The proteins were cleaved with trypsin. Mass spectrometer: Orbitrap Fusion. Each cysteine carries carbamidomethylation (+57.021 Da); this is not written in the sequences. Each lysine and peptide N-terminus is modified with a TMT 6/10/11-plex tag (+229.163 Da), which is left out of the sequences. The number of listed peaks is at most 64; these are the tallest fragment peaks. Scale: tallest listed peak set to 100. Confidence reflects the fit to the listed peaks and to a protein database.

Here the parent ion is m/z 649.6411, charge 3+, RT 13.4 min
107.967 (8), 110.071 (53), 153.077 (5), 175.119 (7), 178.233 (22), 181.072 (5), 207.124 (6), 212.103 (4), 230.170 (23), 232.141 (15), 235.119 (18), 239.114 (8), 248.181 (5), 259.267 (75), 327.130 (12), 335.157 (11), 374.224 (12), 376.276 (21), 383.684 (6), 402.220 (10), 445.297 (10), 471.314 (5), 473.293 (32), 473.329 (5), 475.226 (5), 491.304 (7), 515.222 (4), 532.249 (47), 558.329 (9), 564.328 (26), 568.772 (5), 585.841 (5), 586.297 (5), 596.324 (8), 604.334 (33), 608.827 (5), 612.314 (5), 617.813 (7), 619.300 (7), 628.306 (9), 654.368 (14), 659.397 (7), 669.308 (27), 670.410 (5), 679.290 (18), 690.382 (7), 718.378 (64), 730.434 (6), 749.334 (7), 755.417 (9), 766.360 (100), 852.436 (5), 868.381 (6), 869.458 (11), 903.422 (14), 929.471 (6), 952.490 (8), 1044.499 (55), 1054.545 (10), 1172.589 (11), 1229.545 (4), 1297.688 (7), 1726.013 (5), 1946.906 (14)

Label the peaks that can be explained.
{"175.119": "y1 +R", "232.141": "y2 +G", "475.226": "y5 +GGE", "532.249": "y6 +G", "669.308": "y7 +H", "335.157": "y7 2+", "766.360": "y8 +P", "383.684": "y8 2+", "903.422": "y9 +H", "1229.545": "y12 +PND", "374.224": "b2 +GS", "473.293": "b3 +V", "604.334": "b4 +M", "718.378": "b5 +N", "929.471": "b7 +PN", "1044.499": "b8 +D", "515.222": "y6-NH3", "749.334": "y8-NH3", "445.297": "a3", "690.382": "a5", "1946.906": "p", "207.124": "int. HP-CO", "212.103": "int. NP", "235.119": "int. HP", "327.130": "int. PND", "110.071": "Imm-H", "230.170": "intact tag"}

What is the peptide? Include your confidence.
GSVMNPNDHPHGGGEGR [99%]

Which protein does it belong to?
Large ribosomal subunit protein uL2 (rplB, P42919), residues 222 to 238.

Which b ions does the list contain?
b2, b3, b4, b5, b7 and b8.

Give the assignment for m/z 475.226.
At m/z 475.226 the ion is y5, which denotes the last 5 residues (GGEGR), charge 1+.